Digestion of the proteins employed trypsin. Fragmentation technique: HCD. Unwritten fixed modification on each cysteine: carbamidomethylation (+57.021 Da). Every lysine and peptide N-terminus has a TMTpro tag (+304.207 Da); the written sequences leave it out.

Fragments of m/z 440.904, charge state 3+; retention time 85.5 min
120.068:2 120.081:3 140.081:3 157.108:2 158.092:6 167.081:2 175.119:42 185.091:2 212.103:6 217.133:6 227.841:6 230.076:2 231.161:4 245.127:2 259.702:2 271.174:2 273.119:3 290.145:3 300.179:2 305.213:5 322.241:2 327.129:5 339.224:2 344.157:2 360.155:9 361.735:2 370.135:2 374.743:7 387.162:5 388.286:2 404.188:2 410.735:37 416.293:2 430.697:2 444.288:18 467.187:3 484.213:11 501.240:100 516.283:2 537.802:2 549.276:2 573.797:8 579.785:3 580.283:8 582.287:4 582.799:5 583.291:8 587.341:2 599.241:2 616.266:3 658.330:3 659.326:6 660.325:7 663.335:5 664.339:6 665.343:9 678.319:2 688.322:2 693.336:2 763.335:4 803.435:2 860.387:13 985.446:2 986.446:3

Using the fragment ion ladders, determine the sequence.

Given a precursor m/z of 440.904 and a charge of 3+, the neutral mass equals 1319.690 Da.

y ions read from the C-terminal end; the starting point is water plus a proton (19.018):
y1 175.119: +156.101 = R
y2 290.145: +115.026 = D
y3 404.188: +114.043 = N
y4 501.240: +97.052 = P
y5 616.266: +115.026 = D
y6 763.335: +147.069 = F
y7 860.387: +97.052 = P
Last y ion to whole peptide (MH+): 460.31 = R with the terminal +304.21

The match is the peptide RPFDPNDR. Its calculated mass is 1319.691 Da.

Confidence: 99%
Assignments: y(4) (501.240); y(1) (175.119); b(4)^2 (410.735); y(7) (860.387); y(4)-NH3 (484.213); int. PFD (360.155); b(7)^2 (573.797); int. PN (212.103); y(1)-NH3 (158.092); int. PF-CO (217.133); int. DPN (327.129); whole tag (305.213); y(3)-NH3 (387.162); y(6) (763.335); b(1)^2 (231.161); imm F (120.081); y(5) (616.266); y(2) (290.145); y(2)-NH3 (273.119); b(6)^2 (516.283); b(2)-NH3^2 (271.174); y(3) (404.188); b(4)-NH3 (803.435); y(7)^2 (430.697); int. PF (245.127); y(1)-H2O (157.108); y(5)-NH3 (599.241); int. ND (230.076)